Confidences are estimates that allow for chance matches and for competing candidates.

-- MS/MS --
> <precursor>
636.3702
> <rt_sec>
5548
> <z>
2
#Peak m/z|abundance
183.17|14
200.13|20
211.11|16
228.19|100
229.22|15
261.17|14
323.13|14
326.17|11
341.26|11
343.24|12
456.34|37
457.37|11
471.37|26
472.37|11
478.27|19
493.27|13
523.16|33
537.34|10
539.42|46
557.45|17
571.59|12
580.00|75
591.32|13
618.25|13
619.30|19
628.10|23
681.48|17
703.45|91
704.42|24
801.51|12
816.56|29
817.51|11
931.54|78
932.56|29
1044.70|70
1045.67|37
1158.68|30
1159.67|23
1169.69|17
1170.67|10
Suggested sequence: INIDIPLPLGGK with a sodium ion in place of a proton (+21.982 Da) (unlocalised)
Chance of being right: 0.90
Observed mass: 1270.726 Da
Fragment matches: {"a2": 200.13, "b2-NH3": 211.11, "b2": 228.19, "y3": 261.17, "b3": 341.26, "y5": 471.37, "y5 isotope": 472.37, "b4": 478.27, "y10++": 523.16, "y11++": 580.00, "b5": 591.32, "y7": 681.48, "b7": 801.51, "y9": 931.54, "y9 isotope": 932.56, "y10": 1044.70, "y10 isotope": 1045.67, "y11": 1158.68, "y11 isotope": 1159.67}

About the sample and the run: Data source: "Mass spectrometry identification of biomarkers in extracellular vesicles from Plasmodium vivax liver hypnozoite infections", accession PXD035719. Sample conditions: material: plasma extracellular vesicles. Digestion enzyme: trypsin. MS/MS on Orbitrap Fusion Lumos, fragmentation by HCD. Fragment m/z values are accurate only to about 0.5.